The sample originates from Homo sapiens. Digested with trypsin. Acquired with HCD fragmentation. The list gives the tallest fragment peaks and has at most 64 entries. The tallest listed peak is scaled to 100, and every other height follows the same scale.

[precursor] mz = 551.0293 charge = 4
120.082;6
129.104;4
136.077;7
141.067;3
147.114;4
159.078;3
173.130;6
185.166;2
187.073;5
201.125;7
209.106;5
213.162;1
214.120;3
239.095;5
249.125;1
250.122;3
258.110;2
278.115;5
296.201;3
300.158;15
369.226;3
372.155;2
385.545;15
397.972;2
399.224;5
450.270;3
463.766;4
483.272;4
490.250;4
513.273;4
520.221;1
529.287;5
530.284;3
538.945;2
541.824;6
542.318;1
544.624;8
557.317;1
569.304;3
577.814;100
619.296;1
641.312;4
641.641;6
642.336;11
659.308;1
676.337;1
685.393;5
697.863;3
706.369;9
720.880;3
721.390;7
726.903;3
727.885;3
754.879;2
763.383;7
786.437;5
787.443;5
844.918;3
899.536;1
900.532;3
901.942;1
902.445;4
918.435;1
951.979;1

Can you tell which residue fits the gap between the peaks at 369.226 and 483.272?
The gap comes to 114.046. The residue that fits is asparagine (N), residue mass 114.043.

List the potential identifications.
{"ADIVNYNQEPMSRTVNPPR": 0.99}

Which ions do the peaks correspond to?
577.814,y10++
300.158,b3
385.545,y10+++
642.336,y11++
706.369,y12++
201.125,internal-TV
763.383,y13++
136.077,immonium Y
173.130,internal-TV-CO
399.224,b4
278.115,internal-NY
187.073,b2
529.287,y9++
483.272,y4
463.766,y8++
513.273,b5
250.122,internal-NY-CO
844.918,y14++
369.226,y3
214.120,internal-VN
159.078,a2
569.304,y10-NH3++
372.155,internal-NQE
258.110,internal-QE
754.879,y13-NH3++
185.166,internal-IV-CO
520.221,internal-NYNQ
213.162,internal-IV
901.942,y15++
676.337,b6
659.308,b6-NH3
918.435,b8

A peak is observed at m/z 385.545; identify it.
That's y10+++ at m/z 385.545, in other words the last 10 residues (PMSRTVNPPR), charge 3+.

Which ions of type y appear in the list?
y3, y4, y8, y9, y10, y11, y12, y13, y14 and y15.

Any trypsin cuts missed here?
It contains 1, located after R13.

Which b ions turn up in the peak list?
b2, b3, b4, b5, b6 and b8.